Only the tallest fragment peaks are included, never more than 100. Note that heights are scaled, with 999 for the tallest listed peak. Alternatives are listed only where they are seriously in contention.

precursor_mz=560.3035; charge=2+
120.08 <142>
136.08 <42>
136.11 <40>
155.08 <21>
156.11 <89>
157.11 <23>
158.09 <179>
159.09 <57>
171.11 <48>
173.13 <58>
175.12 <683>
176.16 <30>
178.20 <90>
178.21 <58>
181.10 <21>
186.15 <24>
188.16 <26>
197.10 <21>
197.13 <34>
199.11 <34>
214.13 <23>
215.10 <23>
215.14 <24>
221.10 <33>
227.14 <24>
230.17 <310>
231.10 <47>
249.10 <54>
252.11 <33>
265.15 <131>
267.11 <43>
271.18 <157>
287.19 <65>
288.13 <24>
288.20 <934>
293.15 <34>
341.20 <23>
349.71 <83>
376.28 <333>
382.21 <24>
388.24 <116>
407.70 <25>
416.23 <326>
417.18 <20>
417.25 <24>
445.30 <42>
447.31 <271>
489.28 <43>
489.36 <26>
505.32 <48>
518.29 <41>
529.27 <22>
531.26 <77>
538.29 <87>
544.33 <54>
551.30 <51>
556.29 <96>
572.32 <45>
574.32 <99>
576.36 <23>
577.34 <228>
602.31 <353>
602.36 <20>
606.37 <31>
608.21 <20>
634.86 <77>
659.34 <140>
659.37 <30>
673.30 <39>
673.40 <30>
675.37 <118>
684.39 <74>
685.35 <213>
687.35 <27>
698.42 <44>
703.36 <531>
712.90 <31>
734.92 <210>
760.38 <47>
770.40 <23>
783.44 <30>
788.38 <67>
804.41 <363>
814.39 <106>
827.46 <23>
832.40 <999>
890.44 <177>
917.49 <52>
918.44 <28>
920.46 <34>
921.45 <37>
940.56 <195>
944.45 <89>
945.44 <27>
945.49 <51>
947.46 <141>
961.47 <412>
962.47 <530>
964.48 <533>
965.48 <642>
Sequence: [+229.1629]-GEWTELR, probability 99%
Mods: a TMT 6/10/11-plex tag on the N-terminus
Molecular formula: C47[13C]4H79N12[15N]O15
Monoisotopic mass: 1118.5923 Da
Precursor mass error: +0.1 ppm
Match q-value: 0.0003
Source protein: PITH domain-containing protein 1 (Pithd1, Q8BWR2)
Position in protein: 174-180
Precursor neutral mass: 1118.592 Da
Residues the ladder does not order: none
Fragment annotation: y1-H2O at 157.11, y1-NH3 at 158.09, imm W at 159.09, y1 at 175.12, whole tag at 230.17, int TE at 231.10, y2-NH3 at 271.18, b1 at 287.19, int WT at 288.13, y2 at 288.20, a2 at 388.24, b2 at 416.23, int EWT at 417.18, y3 at 417.25, y4 at 518.29, prec-H2O^2 at 551.30, a3 at 574.32, b3 at 602.31, a4 at 675.37, b4-H2O at 685.35, y5-NH3 at 687.35, b4 at 703.36, a5 at 804.41, b5-H2O at 814.39, b5 at 832.40, a6 at 917.49, b6 at 945.49

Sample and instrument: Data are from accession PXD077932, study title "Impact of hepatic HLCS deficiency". Origin (species): Mus musculus. Conditions of this sample: run type: fraction series; material: liver; genotype: Hlcs floxed; time: 24 h fasted; tmt mix: eGFP-injected control and iCre-injected Hlcs liver knockout; fraction: 18. Enzyme: trypsin. Instrument used: Orbitrap Fusion Lumos. Fragmentation used: HCD.